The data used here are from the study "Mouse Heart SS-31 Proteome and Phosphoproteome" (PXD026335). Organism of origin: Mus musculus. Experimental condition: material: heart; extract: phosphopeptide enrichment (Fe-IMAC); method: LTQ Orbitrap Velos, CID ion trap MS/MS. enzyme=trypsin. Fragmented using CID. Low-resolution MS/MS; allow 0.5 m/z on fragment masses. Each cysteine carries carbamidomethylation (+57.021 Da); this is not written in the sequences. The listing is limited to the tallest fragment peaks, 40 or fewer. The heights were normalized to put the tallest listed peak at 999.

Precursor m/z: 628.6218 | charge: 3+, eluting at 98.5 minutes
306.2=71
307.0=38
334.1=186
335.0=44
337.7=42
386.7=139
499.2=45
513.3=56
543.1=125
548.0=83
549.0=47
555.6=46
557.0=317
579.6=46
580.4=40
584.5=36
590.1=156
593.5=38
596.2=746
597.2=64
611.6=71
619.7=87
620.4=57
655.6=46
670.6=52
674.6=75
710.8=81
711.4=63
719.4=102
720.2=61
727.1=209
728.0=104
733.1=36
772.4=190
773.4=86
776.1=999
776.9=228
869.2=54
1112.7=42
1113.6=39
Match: FWLQAEHLSPDAS(ph)FR
P(correct): 0.99
Backbone bonds with an ion: 7 of 14; Protein: Myomesin 2 (Myom2, Q14BI5); Protein positions: 1034-1048; Species: Mus musculus
Peaks accounted for: 776.1 y13^2, 596.2 precursor-H3PO4^3, 557.0 b9^2, 727.1 y13-H3PO4^2, 772.4 y6, 334.1 b2, 386.7 y6^2, 543.1 y4-NH3, 719.4 y12^2, 619.7 y10^2, 773.4 y6 13C, 548.0 b9-H2O^2, 710.8 y12-NH3^2 or y12-H2O^2, 306.2 a2, 513.3 b8^2, 869.2 y14^2, 670.6 y12-H3PO4^2, 655.6 y11^2, 1112.7 b9, 337.7 y6-H3PO4^2, 733.1 b13-H3PO4^2